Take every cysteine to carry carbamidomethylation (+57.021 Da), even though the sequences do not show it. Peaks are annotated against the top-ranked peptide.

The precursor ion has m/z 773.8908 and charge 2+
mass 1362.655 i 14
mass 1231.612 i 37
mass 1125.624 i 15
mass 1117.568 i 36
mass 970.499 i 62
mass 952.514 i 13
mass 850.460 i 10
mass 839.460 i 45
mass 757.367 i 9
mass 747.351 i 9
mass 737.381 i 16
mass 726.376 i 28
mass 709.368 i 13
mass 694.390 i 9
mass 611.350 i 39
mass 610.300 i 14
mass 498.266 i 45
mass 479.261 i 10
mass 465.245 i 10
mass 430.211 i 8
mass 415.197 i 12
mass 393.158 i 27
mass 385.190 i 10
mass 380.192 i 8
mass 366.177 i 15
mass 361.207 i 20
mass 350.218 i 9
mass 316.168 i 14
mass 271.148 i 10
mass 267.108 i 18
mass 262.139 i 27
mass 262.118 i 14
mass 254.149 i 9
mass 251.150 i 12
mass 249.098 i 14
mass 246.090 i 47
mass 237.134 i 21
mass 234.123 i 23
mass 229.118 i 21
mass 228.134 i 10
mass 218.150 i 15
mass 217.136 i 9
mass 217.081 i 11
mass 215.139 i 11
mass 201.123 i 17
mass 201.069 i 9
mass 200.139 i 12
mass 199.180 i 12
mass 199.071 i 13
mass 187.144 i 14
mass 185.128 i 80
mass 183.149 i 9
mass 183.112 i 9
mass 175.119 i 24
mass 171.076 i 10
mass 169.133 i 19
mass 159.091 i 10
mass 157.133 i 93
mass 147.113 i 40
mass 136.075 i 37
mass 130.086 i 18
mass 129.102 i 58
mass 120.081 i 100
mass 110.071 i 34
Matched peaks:
m/z 147.113: y1 +K
m/z 262.139: y2 +D
m/z 361.207: y3 +V
m/z 498.266: y4 +H
m/z 611.350: y5 +L
m/z 726.376: y6 +D
m/z 839.460: y7 +L
m/z 970.499: y8 +M
m/z 1117.568: y9 +F
m/z 1231.612: y10 +N
m/z 1362.655: y11 +M
m/z 185.128: b2 +AL
m/z 316.168: b3 +M
m/z 430.211: b4 +N
m/z 129.102: y1-H2O
m/z 130.086: y1-NH3
m/z 157.133: a2
m/z 201.123: int LD-CO
m/z 229.118: int LD
m/z 234.123: int NF-CO
m/z 237.134: int HV
m/z 246.090: int MN
m/z 251.150: int LH
m/z 262.118: int NF
m/z 350.218: int LHV
m/z 366.177: int DLH
m/z 393.158: int MNF
m/z 465.245: int DLHV
m/z 479.261: int LDLH
m/z 110.071: immonium H
m/z 120.081: immonium F
Putative IDs:
- ALMNFMLDLHVDK [99%]
PTMs: none
Chemical formula: C69H111N17O19S2
Theoretical neutral mass: 1545.7684 Da
Precursor mass error: -0.8 ppm
Intensity explained: 71%
Protein match: Serine--tRNA ligase (serS, A3DI04)
Protein positions: 175-187

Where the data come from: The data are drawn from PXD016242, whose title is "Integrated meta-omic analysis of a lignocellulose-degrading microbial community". Recorded for this sample: organism: SEM1b microbial consortium (Ruminiclostridium thermocellum, Coprothermobacter proteolyticus, Methanothermobacter thermautotrophicus and others); material: cells from culture; medium: spruce cellulose medium; time: 18 h. Digestion was done with trypsin. These are HCD spectra acquired on Q Exactive.